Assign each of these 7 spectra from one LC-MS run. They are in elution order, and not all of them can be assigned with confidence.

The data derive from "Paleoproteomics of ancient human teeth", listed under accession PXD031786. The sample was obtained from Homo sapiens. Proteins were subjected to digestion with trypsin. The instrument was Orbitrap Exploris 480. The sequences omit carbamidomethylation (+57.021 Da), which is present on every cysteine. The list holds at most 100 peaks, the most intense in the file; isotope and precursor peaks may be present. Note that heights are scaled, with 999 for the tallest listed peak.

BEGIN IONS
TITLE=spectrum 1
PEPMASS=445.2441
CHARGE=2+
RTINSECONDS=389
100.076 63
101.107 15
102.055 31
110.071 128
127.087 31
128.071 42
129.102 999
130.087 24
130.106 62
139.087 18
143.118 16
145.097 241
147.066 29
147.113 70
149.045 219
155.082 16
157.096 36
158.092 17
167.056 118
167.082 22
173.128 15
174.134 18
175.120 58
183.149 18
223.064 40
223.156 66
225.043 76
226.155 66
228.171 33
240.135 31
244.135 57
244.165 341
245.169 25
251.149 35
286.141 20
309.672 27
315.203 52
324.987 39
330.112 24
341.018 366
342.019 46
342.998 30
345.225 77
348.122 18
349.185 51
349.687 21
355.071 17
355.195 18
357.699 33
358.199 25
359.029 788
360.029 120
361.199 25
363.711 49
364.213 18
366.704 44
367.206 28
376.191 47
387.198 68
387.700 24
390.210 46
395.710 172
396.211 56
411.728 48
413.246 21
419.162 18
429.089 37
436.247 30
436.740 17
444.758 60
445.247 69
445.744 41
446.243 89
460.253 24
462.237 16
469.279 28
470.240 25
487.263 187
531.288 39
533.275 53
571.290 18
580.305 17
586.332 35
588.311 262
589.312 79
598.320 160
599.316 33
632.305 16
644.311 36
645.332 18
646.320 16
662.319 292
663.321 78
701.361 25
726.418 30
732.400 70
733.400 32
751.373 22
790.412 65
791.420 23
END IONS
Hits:
1. VKEAM[+15.9949]APK [99%]
Modified residues: oxidation on M5
Formula: C38H68N10O12S
Explained intensity: 40%
Backbone bonds with an ion: 7 of 7
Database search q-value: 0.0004
Stretches of unproven order: none
Peak labels: 129.102 y(1)-H2O, 244.165 y(2), 662.319 y(6), 395.710 y(7)²⁺, 598.320 y(6)-CH4SO, 663.321 y(6) iso1, 147.113 y(1), 445.247 p²⁺, 387.198 y(7)-NH3²⁺, 226.155 y(2)-H2O, 790.412 y(7), 130.106 y(1)-H2O iso1, 396.211 y(7)²⁺ iso1, 533.275 y(5), 315.203 y(3), 363.711 y(7)-CH4SO²⁺, 445.744 p²⁺ iso1, 644.311 y(6)-H2O, 228.171 b(2), 102.055 Imm-E, 726.418 y(7)-CH4SO, 469.279 y(5)-CH4SO, 245.169 y(2) iso1, 130.087 y(1)-NH3, 387.700 y(7)-NH3²⁺ iso1, 791.420 y(7) iso1, 413.246 p-CH4SO²⁺, 364.213 y(7)-CH4SO²⁺ iso1, 646.320 b(6), 462.237 y(4), 101.107 Imm-K

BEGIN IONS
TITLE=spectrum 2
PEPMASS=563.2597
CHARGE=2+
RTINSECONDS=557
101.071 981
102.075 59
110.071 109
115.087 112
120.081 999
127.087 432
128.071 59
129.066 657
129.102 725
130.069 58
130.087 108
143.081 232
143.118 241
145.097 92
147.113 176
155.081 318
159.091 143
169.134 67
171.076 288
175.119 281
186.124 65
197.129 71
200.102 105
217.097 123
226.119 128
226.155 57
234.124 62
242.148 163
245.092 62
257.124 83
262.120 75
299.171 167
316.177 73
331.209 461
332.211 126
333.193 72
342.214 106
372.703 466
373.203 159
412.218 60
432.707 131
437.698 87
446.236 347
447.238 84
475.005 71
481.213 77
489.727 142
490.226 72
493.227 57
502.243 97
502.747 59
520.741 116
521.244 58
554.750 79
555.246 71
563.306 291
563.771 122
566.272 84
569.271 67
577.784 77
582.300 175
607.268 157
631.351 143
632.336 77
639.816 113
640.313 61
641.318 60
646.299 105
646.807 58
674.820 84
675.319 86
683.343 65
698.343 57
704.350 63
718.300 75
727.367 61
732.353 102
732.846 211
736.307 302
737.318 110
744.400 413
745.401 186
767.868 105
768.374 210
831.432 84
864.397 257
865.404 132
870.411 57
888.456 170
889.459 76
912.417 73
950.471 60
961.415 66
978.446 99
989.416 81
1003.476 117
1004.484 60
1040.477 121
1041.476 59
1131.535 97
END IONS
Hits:
1. FNKENCWK [99%]
Modified residues: only the fixed ones
Formula: C50H72N14O14S
Explained intensity: 25%
Backbone bonds with an ion: 7 of 7
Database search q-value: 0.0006
Stretches of unproven order: none
Peak labels: 120.081 Imm-F, 129.102 y(1)-H2O, 736.307 y(5), 864.397 y(6), 147.113 y(1), 607.268 y(4), 159.091 Imm-W, 489.727 y(7)²⁺, 865.404 y(6) iso1, 432.707 y(6)²⁺, 130.087 y(1)-NH3, 978.446 y(7), 554.750 p-NH3²⁺, 481.213 y(7)-NH3²⁺, 718.300 y(5)-H2O, 262.120 b(2), 333.193 y(2), 490.226 y(7)²⁺ iso1, 245.092 b(2)-NH3, 234.124 a(2), 493.227 y(3)

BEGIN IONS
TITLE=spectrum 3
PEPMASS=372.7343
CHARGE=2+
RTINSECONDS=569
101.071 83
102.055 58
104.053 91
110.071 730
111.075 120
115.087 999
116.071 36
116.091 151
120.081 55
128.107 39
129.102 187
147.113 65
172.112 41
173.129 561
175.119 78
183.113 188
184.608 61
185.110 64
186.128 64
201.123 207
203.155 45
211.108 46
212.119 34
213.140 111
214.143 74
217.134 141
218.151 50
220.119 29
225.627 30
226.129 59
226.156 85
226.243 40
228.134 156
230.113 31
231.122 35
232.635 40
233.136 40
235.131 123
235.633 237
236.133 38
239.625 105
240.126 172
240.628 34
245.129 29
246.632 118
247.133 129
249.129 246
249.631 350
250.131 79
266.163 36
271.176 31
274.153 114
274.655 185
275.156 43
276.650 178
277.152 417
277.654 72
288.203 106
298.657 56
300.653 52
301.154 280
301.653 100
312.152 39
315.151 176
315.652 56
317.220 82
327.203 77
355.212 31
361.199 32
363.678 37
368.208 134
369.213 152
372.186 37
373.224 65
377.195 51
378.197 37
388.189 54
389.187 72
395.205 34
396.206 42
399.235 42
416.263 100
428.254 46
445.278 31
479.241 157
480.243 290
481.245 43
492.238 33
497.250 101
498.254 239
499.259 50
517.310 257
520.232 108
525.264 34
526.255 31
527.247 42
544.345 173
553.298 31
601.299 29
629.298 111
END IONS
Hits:
1. TVVQVAK [90%]
Modified residues: none
Formula: C33H61N9O10
Explained intensity: 15%
Backbone bonds with an ion: 5 of 6
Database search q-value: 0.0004
Stretches of unproven order: T1-V2
Peak labels: 173.129 a(2), 201.123 b(2), 183.113 b(2)-H2O, 129.102 y(1)-H2O, 544.345 y(5), 101.071 Imm-Q, 317.220 y(3), 147.113 y(1), 218.151 y(2), 428.254 b(4), 445.278 y(4)

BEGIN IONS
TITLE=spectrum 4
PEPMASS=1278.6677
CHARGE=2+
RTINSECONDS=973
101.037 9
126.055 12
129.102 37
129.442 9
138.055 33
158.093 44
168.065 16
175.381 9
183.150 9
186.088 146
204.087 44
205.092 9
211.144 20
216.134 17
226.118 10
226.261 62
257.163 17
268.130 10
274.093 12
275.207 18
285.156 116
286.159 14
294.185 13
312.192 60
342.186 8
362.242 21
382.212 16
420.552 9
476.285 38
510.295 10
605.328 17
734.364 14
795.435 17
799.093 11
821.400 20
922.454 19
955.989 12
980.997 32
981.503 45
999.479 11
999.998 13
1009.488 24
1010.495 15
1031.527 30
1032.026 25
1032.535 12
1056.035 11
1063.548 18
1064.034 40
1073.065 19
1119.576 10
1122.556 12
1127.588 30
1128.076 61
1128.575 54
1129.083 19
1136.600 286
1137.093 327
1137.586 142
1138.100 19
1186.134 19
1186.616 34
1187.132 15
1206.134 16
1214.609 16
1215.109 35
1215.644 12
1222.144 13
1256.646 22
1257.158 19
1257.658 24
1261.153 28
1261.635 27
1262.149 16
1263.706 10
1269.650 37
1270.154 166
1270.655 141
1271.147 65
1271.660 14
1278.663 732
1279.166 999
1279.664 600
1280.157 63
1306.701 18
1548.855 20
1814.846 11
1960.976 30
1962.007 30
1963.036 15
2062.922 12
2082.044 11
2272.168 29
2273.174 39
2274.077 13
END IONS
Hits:
1. NAVPITPTLNREQLSTSEENSKK [99%]
Modified residues: none
Formula: C107H182N32O40
Explained intensity: 85%
Backbone bonds with an ion: 15 of 22
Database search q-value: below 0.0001
Stretches of unproven order: N1-A2, P7-E12
Peak labels: 1279.166 p²⁺ iso1, 1278.663 p²⁺, 1279.664 p²⁺ iso2, 1137.093 y(20)²⁺ iso1, 1136.600 y(20)²⁺, 1270.154 p-NH3²⁺, 186.088 b(2), 1137.586 y(20)²⁺ iso2, 1270.655 p-NH3²⁺ iso1, 285.156 b(3), 1271.147 p-NH3²⁺ iso2, 1280.157 p²⁺ iso3, 1128.076 y(20)-NH3²⁺, 312.192 PIT internal, 1128.575 y(20)-NH3²⁺ iso1, 981.503 y(17)²⁺ iso1, 158.093 a(2), 2273.174 y(20) iso1, 476.285 y(4), 1269.650 p-H2O²⁺, 129.102 y(1)-H2O, 980.997 y(17)²⁺, 1127.588 y(20)-H2O²⁺, 1031.527 y(18)²⁺, 1960.976 y(17), 2272.168 y(20), 1032.026 y(18)²⁺ iso1, 1009.488 y(9), 362.242 y(3), 821.400 y(7), 211.144 PI internal, 1186.134 y(21)²⁺, 1129.083 y(20)-NH3²⁺ iso2, 922.454 y(8), 1306.701 b(12), 275.207 y(2), 216.134 SK internal, 605.328 y(5), 257.163 a(3), 382.212 b(4), 1010.495 y(9) iso1, 286.159 b(3) iso1, 1271.660 p-NH3²⁺ iso3, 734.364 y(6), 294.185 PIT-H2O internal, 1032.535 y(18)²⁺ iso2, 1122.556 y(10), 268.130 b(3)-NH3, 510.295 PITPT internal, 183.150 PI-CO internal

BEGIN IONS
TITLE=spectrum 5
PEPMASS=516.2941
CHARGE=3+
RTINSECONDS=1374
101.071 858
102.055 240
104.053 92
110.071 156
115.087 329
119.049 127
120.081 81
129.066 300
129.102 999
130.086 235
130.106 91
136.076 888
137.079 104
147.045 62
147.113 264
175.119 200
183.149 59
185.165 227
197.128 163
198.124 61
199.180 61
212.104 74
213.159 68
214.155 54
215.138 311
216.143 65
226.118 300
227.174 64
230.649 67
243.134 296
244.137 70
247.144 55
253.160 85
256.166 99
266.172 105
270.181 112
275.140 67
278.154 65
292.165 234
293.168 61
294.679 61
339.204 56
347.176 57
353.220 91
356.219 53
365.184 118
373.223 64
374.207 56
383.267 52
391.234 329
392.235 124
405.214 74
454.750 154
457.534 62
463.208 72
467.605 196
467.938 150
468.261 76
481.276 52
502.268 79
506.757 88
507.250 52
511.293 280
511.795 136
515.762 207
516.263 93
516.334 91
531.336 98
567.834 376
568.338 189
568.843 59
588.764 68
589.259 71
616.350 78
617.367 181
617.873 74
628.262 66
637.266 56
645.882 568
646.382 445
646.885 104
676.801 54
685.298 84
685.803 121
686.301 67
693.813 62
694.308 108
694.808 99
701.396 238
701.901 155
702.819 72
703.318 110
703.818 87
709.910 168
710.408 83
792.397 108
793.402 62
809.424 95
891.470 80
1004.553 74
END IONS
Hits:
1. GAQGVILVYDVTRR [99%]
Modified residues: none
Formula: C68H115N21O20
Explained intensity: 42%
Backbone bonds with an ion: 9 of 13
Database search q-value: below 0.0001
Stretches of unproven order: G1-A2, Y9-D10, V11-R13
Peak labels: 136.076 Imm-Y, 101.071 a(2), 645.882 y(11)²⁺, 646.382 y(11)²⁺ iso1, 567.834 y(9)²⁺, 129.066 b(2), 511.293 y(8)²⁺, 701.396 y(12)-NH3²⁺, 175.119 y(1), 568.338 y(9)²⁺ iso1, 617.367 y(10)²⁺, 709.910 y(12)²⁺, 701.901 y(12)-NH3²⁺ iso1, 454.750 y(7)²⁺, 511.795 y(8)²⁺ iso1, 270.181 GVI internal, 792.397 y(6)-NH3, 266.172 y(4)²⁺, 646.885 y(11)²⁺ iso2, 137.079 Imm-Y iso1, 531.336 y(4), 809.424 y(6), 710.408 y(12)²⁺ iso1, 891.470 y(7)-NH3, 1004.553 y(8)-NH3, 617.873 y(10)²⁺ iso1, 405.214 y(6)²⁺, 793.402 y(6)-NH3 iso1, 568.843 y(9)²⁺ iso2, 383.267 GVIL internal

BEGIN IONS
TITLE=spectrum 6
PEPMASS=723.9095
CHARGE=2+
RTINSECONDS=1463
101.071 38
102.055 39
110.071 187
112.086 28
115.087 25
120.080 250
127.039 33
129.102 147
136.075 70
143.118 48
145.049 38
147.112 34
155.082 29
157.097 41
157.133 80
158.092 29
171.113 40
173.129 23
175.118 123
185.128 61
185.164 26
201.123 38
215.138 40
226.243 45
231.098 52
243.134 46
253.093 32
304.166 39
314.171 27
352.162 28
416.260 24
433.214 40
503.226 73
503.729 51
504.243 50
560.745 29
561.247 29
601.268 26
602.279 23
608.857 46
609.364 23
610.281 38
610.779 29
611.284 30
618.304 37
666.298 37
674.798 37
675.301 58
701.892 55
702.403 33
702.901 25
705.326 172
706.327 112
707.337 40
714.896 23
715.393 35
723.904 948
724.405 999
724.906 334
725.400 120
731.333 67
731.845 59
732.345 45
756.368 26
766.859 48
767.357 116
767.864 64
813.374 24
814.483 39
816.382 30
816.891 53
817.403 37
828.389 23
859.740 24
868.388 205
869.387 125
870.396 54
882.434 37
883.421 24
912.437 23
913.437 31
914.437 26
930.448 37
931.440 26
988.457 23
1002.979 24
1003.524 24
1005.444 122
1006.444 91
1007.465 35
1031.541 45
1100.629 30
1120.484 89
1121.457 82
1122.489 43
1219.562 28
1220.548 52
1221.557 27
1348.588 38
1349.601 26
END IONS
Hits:
1. TEVFRGVLEQLR [98%]
Modified residues: none
Formula: C64H107N19O19
Explained intensity: 42%
Backbone bonds with an ion: 4 of 11
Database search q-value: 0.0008
Stretches of unproven order: T1-E2, V3-R5, G6-E9, Q10-L11
Peak labels: 724.405 p²⁺ iso1, 723.904 p²⁺, 724.906 p²⁺ iso2, 120.080 Imm-F, 175.118 y(1), 231.098 b(2), 608.857 y(10)²⁺, 1031.541 b(9), 102.055 Imm-E, 814.483 y(7), 101.071 Imm-Q, 715.393 p-NH3²⁺, 1100.629 y(9)-NH3, 158.092 y(1)-NH3, 112.086 Imm-R-NH3, 416.260 y(3), 609.364 y(10)²⁺ iso1, 714.896 p-H2O²⁺

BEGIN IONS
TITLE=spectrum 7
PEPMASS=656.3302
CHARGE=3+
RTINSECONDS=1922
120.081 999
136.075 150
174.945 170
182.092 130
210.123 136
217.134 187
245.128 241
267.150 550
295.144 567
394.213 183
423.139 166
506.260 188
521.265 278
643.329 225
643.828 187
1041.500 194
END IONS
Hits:
1. LKQPADCLDGLYALM[+15.9949]SR [60%]
Peak labels: 521.265 b(9)²⁺, 245.128 y(2)-NH3, 1041.500 b(9), 136.075 Imm-Y